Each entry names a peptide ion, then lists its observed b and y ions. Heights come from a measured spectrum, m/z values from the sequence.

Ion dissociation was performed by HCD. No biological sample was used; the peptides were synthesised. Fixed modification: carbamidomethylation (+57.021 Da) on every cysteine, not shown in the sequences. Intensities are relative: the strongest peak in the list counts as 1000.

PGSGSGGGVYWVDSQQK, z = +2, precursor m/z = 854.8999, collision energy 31
    (147.113, 268) [y1]
    (155.081, 407) [b2]
    (242.114, 317) [b3]
    (275.171, 388) [y2]
    (299.135, 236) [b4]
    (403.230, 120) [y3]
    (443.188, 61) [b6]
    (490.262, 1000) [y4]
    (500.210, 63) [b7]
    (557.231, 163) [b8]
    (605.289, 941) [y5]
    (605.299, 941) [y10++]
    (656.300, 723) [b9]
    (704.357, 630) [y6]
    (806.374, 41) [y16++]
    (819.363, 585) [b10]
    (890.437, 716) [y7]
    (1005.442, 286) [b11]
    (1053.500, 765) [y8]
    (1104.511, 204) [b12]
    (1152.568, 94) [y9]
    (1209.590, 145) [y10]
    (1219.538, 228) [b13]
    (1266.611, 168) [y11]
    (1306.570, 72) [b14]
    (1323.633, 287) [y12]
    (1410.665, 117) [y13]
    (1434.628, 63) [b15]
    (1467.686, 120) [y14]
    (1554.718, 51) [y15]
    (1611.740, 105) [y16]

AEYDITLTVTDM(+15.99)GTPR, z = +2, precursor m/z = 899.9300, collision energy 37
    (175.119, 174) [y1]
    (201.087, 1000) [b2]
    (272.172, 361) [y2]
    (364.150, 132) [b3]
    (373.219, 44) [y3]
    (430.241, 90) [y4]
    (479.177, 383) [b4]
    (577.276, 264) [y5]
    (592.261, 69) [b5]
    (693.309, 40) [b6]
    (793.351, 234) [y7]
    (892.419, 173) [y8]
    (993.467, 352) [y9]
    (1106.551, 153) [y10]
    (1207.599, 315) [y11]

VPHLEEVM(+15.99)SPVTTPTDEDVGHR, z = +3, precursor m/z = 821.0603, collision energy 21
    (175.119, 51) [y1]
    (334.187, 34) [b3]
    (468.268, 57) [y4]
    (513.236, 515) [y9++]
    (519.750, 47) [b9++]
    (563.760, 109) [y10++]
    (568.276, 49) [b10++]
    (614.284, 255) [y11++]
    (617.810, 191) [b11++]
    (668.334, 123) [b12++]
    (705.357, 30) [b6]
    (712.337, 236) [y6]
    (712.344, 236) [y13++]
    (718.858, 101) [b13++]
    (755.860, 58) [y14++]
    (767.385, 66) [b14++]
    (827.364, 47) [y7]
    (829.378, 44) [y15++]
    (878.912, 37) [y16++]
    (928.412, 84) [y8]
    (943.433, 33) [y17++]
    (951.460, 71) [b8]
    (997.457, 52) [b18++]
    (1007.955, 55) [y18++]
    (1025.465, 1000) [y9]
    (1038.492, 173) [b9]
    (1064.497, 41) [y19++]
    (1126.512, 133) [y10]
    (1133.026, 29) [y20++]
    (1227.560, 212) [y11]
    (1234.614, 120) [b11]
    (1326.628, 30) [y12]
    (1335.661, 41) [b12]
    (1436.709, 62) [b13]

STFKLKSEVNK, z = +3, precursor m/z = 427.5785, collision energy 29
    (147.113, 184) [y1]
    (189.087, 286) [b2]
    (261.156, 168) [y2]
    (360.224, 133) [y3]
    (409.243, 103) [y7++]
    (461.256, 32) [b8++]
    (473.290, 251) [y8++]
    (489.267, 71) [y4]
    (546.824, 1000) [y9++]
    (576.299, 389) [y5]
    (597.348, 279) [y10++]
    (704.394, 192) [y6]
    (817.478, 279) [y7]
    (945.573, 44) [y8]

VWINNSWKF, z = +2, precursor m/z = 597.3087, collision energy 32
    (166.086, 1000) [y1]
    (286.155, 616) [b2]
    (294.181, 261) [y2]
    (480.261, 114) [y3]
    (795.378, 522) [y6]
    (908.462, 655) [y7]
    (1094.542, 134) [y8]

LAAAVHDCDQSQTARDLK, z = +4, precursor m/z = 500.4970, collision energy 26
    (147.113, 76) [y1]
    (185.128, 180) [b2]
    (256.166, 21) [b3]
    (260.197, 245) [y2]
    (523.783, 26) [y9++]
    (525.239, 113) [y13+++]
    (558.262, 73) [y14+++]
    (580.597, 15) [b16+++]
    (581.941, 137) [y15+++]
    (602.362, 14) [y5]
    (605.620, 1000) [y16+++]
    (618.292, 10) [b17+++]
    (629.299, 833) [y17+++]
    (661.312, 36) [y11++]
    (703.410, 25) [y6]
    (718.825, 88) [y12++]
    (787.355, 147) [y13++]
    (831.468, 20) [y7]
    (836.889, 30) [y14++]
    (870.392, 26) [b16++]
    (872.408, 25) [y15++]

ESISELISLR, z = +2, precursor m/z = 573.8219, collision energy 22
    (175.119, 324) [y1]
    (217.082, 208) [b2]
    (288.203, 222) [y2]
    (330.166, 133) [b3]
    (375.235, 730) [y3]
    (409.243, 80) [y7++]
    (465.785, 206) [y8++]
    (488.319, 563) [y4]
    (509.301, 22) [y9++]
    (601.403, 530) [y5]
    (730.446, 381) [y6]
    (772.409, 62) [b7]
    (817.478, 1000) [y7]
    (859.441, 30) [b8]
    (930.562, 261) [y8]

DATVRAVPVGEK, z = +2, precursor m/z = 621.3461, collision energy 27
    (147.113, 406) [y1]
    (187.071, 58) [b2]
    (276.155, 106) [y2]
    (288.119, 48) [b3]
    (333.177, 454) [y3]
    (357.201, 30) [b7++]
    (387.187, 4) [b4]
    (405.727, 71) [b8++]
    (428.256, 12) [y8++]
    (432.245, 36) [y4]
    (455.261, 11) [b9++]
    (477.790, 24) [y9++]
    (483.772, 32) [b10++]
    (528.314, 91) [y10++]
    (529.298, 739) [y5]
    (543.289, 52) [b5]
    (548.293, 34) [b11++]
    (563.833, 1000) [y11++]
    (614.326, 78) [b6]
    (628.366, 33) [y6]
    (699.404, 56) [y7]
    (713.394, 762) [b7]
    (810.447, 15) [b8]
    (855.505, 19) [y8]
    (909.515, 301) [b9]
    (954.573, 12) [y9]
    (966.537, 173) [b10]
    (1055.621, 12) [y10]
    (1095.579, 345) [b11]

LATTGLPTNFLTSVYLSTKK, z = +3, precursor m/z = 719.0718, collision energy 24
    (147.113, 15) [y1]
    (185.128, 242) [b2]
    (286.176, 107) [b3]
    (370.221, 18) [y6++]
    (387.224, 22) [b4]
    (444.245, 45) [b5]
    (463.287, 23) [y4]
    (513.795, 26) [y9++]
    (557.329, 46) [b6]
    (739.435, 39) [y6]
    (751.417, 17) [y13++]
    (799.943, 1000) [y14++]
    (856.485, 120) [y15++]
    (884.996, 469) [y16++]
    (925.535, 38) [y8]
    (935.520, 258) [y17++]
    (986.044, 372) [y18++]
    (1021.562, 67) [y19++]
    (1026.583, 74) [y9]
    (1139.667, 28) [y10]
    (1286.735, 14) [y11]
    (1598.879, 18) [y14]

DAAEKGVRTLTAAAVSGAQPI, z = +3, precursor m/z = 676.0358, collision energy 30
    (132.102, 29) [y1]
    (187.071, 22) [b2]
    (229.155, 1000) [y2]
    (258.108, 32) [b3]
    (357.213, 8) [y3]
    (387.151, 22) [b4]
    (515.246, 4) [b5]
    (571.812, 6) [b11++]
    (572.304, 6) [y6]
    (607.330, 19) [b12++]
    (642.849, 85) [b13++]
    (678.367, 209) [b14++]
    (727.902, 102) [b15++]
    (742.409, 17) [y8]
    (771.418, 42) [b16++]
    (799.928, 72) [b17++]
    (827.437, 16) [b8]
    (835.447, 62) [b18++]
    (899.476, 101) [b19++]
    (1041.569, 13) [b10]
    (1098.615, 7) [y12]
    (1142.616, 6) [b11]
    (1213.654, 15) [b12]
    (1284.691, 27) [b13]
    (1355.728, 29) [b14]
    (1454.796, 20) [b15]
    (1541.828, 5) [b16]
    (1669.887, 6) [b18]

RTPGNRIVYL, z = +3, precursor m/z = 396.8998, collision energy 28
    (132.102, 341) [y1]
    (258.156, 22) [b2]
    (295.165, 155) [y2]
    (341.691, 265) [b6++]
    (389.235, 11) [y6++]
    (398.233, 324) [b7++]
    (412.230, 6) [b4]
    (447.767, 1000) [b8++]
    (526.273, 5) [b5]
    (529.299, 784) [b9++]
    (777.462, 6) [y6]
    (894.527, 11) [b8]